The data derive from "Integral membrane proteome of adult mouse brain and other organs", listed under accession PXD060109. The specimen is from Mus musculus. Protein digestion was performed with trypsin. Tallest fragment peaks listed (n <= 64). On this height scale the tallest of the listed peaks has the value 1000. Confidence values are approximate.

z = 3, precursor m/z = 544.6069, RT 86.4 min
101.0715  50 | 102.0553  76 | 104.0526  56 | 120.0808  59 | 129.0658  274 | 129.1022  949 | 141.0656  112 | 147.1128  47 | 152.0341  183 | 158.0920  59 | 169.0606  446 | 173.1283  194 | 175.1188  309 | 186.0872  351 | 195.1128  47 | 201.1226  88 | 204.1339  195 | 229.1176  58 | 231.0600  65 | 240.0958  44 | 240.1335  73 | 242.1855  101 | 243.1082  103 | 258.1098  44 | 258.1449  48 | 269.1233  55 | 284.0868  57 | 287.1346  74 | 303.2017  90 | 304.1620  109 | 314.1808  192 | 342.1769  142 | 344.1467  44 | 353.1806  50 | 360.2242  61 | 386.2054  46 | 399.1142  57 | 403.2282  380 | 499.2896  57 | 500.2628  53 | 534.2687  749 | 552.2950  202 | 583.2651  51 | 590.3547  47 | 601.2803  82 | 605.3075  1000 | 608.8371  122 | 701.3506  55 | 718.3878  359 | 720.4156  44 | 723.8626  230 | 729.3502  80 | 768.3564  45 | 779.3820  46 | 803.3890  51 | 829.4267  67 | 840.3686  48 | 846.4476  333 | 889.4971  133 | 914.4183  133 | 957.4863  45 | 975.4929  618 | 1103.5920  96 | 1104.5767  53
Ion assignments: 175.1188 (y1); 304.1620 (y2); 403.2282 (y3); 534.2687 (y4); 605.3075 (y5); 718.3878 (y6); 846.4476 (y7); 975.4929 (y8); 1103.5920 (y9); 552.2950 (y9++); 608.8371 (y10++); 723.8626 (y12++); 186.0872 (b2); 914.4183 (b8); 729.3502 (b13++); 287.1346 (y2-NH3); 386.2054 (y3-NH3); 829.4267 (y7-NH3); 957.4863 (y8-H2O); 779.3820 (y13-NH3++); 169.0606 (b2-NH3); 284.0868 (b3-NH3); 399.1142 (b4-NH3); 768.3564 (b7-H2O); 158.0920 (a2); 201.1226 (internal DL-CO); 229.1176 (internal DL); 231.0600 (internal DD); 240.0958 (internal EQ-H2O); 240.1335 (internal KE-H2O); 242.1855 (internal LK); 258.1098 (internal EQ); 258.1449 (internal KE); 344.1467 (internal DDL); 499.2896 (internal LKEQ); 101.0715 (imm Q); 102.0553 (imm E); 104.0526 (imm M)
Top hit: GQDDLKEQLAMVER, 0.99
Molecular formula: C67H114N20O25S | Precursor mass error: +0.2 ppm | Explained intensity: 67% | Backbone bonds with an ion: 11 of 13 | Protein match: Myosin-4 (Myh4, Q5SX39) | Location: 1667-1680 | Measured neutral mass: 1630.799 Da